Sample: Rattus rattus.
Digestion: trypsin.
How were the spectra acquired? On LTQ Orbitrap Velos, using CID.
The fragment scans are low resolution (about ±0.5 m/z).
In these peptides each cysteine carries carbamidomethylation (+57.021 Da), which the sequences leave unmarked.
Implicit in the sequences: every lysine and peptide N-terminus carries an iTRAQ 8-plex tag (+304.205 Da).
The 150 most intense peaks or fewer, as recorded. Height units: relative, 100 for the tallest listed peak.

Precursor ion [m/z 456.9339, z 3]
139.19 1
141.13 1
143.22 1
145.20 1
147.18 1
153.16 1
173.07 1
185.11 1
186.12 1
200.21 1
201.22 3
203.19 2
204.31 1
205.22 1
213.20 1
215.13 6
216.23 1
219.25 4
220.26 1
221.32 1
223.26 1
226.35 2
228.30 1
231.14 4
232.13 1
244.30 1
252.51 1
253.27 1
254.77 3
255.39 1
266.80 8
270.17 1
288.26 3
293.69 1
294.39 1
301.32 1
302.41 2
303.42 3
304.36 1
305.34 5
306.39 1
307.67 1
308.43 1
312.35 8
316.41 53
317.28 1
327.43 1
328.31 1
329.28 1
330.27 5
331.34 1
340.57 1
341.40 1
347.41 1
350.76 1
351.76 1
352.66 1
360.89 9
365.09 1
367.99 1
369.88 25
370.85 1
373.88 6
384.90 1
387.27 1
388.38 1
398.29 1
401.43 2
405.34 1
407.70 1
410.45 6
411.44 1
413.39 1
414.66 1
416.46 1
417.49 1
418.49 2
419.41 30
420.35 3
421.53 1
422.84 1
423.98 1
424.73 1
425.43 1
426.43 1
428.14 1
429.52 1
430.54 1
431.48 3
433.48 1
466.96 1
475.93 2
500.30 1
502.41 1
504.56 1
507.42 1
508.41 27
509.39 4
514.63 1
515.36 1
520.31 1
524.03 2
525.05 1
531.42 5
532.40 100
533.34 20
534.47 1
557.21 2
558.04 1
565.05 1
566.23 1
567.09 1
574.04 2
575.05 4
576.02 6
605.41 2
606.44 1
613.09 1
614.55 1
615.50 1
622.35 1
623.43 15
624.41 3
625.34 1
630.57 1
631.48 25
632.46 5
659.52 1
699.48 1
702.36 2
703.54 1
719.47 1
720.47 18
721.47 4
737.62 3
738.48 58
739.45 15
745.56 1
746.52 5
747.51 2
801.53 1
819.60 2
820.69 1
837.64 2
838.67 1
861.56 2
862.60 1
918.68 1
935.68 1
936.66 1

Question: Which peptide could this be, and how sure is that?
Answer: NIVDDGK - 0.99

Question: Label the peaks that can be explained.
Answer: 254.77 (y2^2+); 312.35 (y3^2+); 316.41 (b3^2+); 360.89 (y4-H2O^2+); 369.88 (y4^2+); 373.88 (b4^2+); 419.41 (y5^2+ or b1); 431.48 (b5^2+); 508.41 (y2); 509.39 (y2 isotope); 532.40 (b2); 533.34 (b2 isotope); 605.41 (y3-H2O); 606.44 (y3-H2O isotope); 623.43 (y3); 624.41 (y3 isotope); 631.48 (b3); 632.46 (b3 isotope); 720.47 (y4-H2O); 738.48 (y4); 739.45 (y4 isotope); 746.52 (b4); 747.51 (b4 isotope)

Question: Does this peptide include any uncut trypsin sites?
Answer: Zero missed sites.

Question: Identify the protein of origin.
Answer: tRNA (adenine(58)-N(1))-methyltransferase non-catalytic subunit TRM6 (Trmt6, A6HQH3, Rattus norvegicus), residues 97 to 103.

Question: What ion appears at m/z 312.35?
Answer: mz=312.35; ion=y3^2+; description=the last 3 residues (DGK), charge 2+